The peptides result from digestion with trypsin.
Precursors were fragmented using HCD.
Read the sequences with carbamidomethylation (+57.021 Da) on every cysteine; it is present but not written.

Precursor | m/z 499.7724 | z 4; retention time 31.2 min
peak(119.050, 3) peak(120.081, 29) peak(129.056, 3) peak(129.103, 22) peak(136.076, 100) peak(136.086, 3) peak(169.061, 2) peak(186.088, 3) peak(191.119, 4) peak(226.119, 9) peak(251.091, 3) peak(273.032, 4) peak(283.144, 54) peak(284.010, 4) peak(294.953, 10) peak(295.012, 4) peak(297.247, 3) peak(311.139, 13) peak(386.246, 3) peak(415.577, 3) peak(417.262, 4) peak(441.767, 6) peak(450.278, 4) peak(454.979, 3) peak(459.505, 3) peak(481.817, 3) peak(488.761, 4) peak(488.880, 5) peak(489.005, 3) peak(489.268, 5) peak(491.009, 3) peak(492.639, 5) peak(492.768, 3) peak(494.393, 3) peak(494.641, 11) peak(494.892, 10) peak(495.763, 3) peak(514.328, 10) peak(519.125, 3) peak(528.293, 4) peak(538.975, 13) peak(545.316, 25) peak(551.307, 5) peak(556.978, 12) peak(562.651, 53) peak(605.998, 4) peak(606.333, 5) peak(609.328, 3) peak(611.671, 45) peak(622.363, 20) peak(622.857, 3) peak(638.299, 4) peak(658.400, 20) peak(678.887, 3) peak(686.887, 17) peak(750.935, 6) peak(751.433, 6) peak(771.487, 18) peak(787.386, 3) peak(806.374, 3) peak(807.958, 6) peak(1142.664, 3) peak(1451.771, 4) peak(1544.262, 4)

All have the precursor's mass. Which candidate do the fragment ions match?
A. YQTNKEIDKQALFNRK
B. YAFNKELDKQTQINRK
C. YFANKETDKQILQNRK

C, i.e. YFANKETDKQILQNRK. The counts of b and y ions that match are 2 for A, 8 for B and 17 for C.

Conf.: very high
What each peak is:
imm F 120.081
y1-H2O 129.103
imm Y 136.076
internal AN 186.088
a2 283.144
b2 311.139
y6 2+ 386.246
y3 417.262
y7-NH3 2+ 441.767
y7 2+ 450.278
y8 2+ 514.328
y4-NH3 528.293
y13 3+ 538.975
y4 545.316
y14 3+ 562.651
y15 3+ 611.671
y10 2+ 622.363
y5 658.400
y11 2+ 686.887
y12 2+ 750.935
y12 2+ M+1 751.433
y6 771.487
y13 2+ 807.958
y9 1142.664
b12 1451.771